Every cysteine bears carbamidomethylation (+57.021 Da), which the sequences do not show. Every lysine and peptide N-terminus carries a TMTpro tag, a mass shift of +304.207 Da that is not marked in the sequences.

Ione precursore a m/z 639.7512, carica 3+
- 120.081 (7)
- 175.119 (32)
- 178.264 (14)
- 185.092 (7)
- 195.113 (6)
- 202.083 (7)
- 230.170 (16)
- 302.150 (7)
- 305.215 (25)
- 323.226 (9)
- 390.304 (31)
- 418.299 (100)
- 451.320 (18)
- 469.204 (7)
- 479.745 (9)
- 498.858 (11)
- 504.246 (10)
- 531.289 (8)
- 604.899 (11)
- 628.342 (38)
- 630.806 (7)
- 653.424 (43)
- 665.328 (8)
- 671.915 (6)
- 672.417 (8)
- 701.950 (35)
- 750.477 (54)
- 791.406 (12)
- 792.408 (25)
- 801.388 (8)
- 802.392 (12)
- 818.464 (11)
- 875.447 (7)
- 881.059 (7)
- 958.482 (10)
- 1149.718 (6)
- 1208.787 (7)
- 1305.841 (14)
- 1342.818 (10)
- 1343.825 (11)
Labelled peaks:
- 195.113: PP internal
- 305.215: intact tag
- 390.304: a1
- 418.299: b1
- 451.320: y1
- 498.858: y3^2
- 504.246: PPPPD internal
- 604.899: y5^2
- 653.424: y6^2
- 701.950: y7^2
- 750.477: y8^2
- 1208.787: y5
- 1305.841: y6
Candidate: LPPPPDIKK (0.99)
Modifications: only the fixed ones
Chemical formula: C72[13C]21H156N14[15N]6O21
Calculated monoisotopic mass: 1916.2281 Da
Error: +1.9 ppm
Explained intensity: 54%
Protein: RNA-binding protein FXR1 (Fxr1, Q61584)
Residues: 49-57
Residues whose order the peaks leave open: P5-D6, I7-K8

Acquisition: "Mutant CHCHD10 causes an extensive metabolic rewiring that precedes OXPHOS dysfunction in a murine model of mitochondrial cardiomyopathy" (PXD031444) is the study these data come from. The sample comes from Mus musculus. The sample: material: heart. The proteins were cleaved with trypsin. Instrument used: Orbitrap Fusion Lumos. Fragmentation used: HCD.